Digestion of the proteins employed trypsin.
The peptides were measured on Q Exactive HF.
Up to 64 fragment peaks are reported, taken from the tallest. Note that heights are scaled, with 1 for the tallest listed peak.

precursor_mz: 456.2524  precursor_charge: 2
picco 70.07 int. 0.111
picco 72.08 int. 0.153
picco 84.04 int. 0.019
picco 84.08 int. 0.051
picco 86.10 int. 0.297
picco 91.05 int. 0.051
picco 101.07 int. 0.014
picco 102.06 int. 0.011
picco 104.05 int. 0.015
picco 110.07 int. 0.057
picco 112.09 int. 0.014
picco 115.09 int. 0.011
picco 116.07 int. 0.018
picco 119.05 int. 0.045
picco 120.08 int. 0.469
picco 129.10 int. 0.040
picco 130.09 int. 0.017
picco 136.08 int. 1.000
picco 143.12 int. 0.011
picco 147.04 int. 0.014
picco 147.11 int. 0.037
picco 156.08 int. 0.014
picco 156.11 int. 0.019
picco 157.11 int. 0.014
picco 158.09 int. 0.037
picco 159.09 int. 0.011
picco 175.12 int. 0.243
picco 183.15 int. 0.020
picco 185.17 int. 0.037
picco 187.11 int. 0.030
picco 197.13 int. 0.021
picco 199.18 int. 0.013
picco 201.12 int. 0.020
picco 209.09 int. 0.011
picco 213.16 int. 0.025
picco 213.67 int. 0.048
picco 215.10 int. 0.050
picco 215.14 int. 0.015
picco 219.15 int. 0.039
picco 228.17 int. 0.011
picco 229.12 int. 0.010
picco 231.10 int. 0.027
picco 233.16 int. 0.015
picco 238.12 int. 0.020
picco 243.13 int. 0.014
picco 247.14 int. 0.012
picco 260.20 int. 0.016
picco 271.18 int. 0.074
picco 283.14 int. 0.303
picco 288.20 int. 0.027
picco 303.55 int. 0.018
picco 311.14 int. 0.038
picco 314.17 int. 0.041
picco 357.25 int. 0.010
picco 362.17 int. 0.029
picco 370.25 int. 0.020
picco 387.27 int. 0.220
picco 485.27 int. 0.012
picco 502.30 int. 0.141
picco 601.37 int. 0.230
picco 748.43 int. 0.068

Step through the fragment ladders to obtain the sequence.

The precursor m/z of 456.2524 at charge 2+ translates to a neutral mass of 910.490 Da.

y ladder, starting at 19.018 for water plus a proton, read from the C-terminus:
y1 175.12: +156.10 = R
y2 288.20: +113.08 = L/I
y3 387.27: +99.07 = V
y4 502.30: +115.03 = D
y5 601.37: +99.07 = V
y6 748.43: +147.06 = F
Step from the final y ion to the whole peptide (MH+): 163.07 = Y

Assigned peptide YFVDVLR, theoretical mass 910.491 Da. The masses do not tell L from I, so that choice is not read from the ladders.

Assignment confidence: 99%
Explained peaks: 175.12 y1, 288.20 y2, 387.27 y3, 502.30 y4, 601.37 y5, 748.43 y6, 311.14 b2, 157.11 y1-H2O, 158.09 y1-NH3, 271.18 y2-NH3, 370.25 y3-NH3, 485.27 y4-NH3, 283.14 a2, 185.17 VL-CO internal, 187.11 VD-CO internal, 213.16 VL internal, 215.10 VD internal, 219.15 FV-CO internal, 247.14 FV internal, 314.17 VDV internal, 362.17 FVD internal, 72.08 Imm-V, 86.10 Imm-L/I, 112.09 Imm-R-NH3, 120.08 Imm-F, 136.08 Imm-Y